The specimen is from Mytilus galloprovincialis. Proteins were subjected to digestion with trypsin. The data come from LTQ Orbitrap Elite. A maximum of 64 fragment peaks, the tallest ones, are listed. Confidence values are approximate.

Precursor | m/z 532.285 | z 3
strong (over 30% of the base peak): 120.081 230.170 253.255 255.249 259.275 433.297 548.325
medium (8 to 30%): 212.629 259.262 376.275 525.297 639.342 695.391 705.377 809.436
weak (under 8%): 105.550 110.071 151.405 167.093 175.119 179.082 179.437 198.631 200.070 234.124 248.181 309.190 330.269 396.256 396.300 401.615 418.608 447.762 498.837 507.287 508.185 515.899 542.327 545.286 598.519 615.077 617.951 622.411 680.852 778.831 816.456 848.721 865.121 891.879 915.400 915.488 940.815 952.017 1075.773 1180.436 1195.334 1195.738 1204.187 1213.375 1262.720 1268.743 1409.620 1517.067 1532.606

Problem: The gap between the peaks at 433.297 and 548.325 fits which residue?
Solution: The separation is 115.028, consistent with aspartate (D) at residue mass 115.027.

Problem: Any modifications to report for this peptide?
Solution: Yes, specifically a TMT 6/10/11-plex tag on the N-terminus, carbamidomethylation on H1 and a TMT 6/10/11-plex tag on K9.

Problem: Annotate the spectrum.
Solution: Imm-H at 110.071; Imm-F at 120.081; b1^2 at 212.629; tag ion at 230.170; y1 at 376.275; a1 at 396.256; y2 at 433.297; b2-H2O at 507.287; b2 at 525.297; y3 at 548.325; b3 at 639.342; y4 at 695.391; y5 at 809.436

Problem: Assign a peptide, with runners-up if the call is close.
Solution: (+229.16)-H(+57.02)TNFNFDGK(+229.16)
P(correct): 90%
Could also be: none

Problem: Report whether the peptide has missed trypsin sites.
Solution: Zero.

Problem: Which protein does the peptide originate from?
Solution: Uncharacterized protein (MGAL_10B030133, A0A8B6GHG6), residues 120 to 128.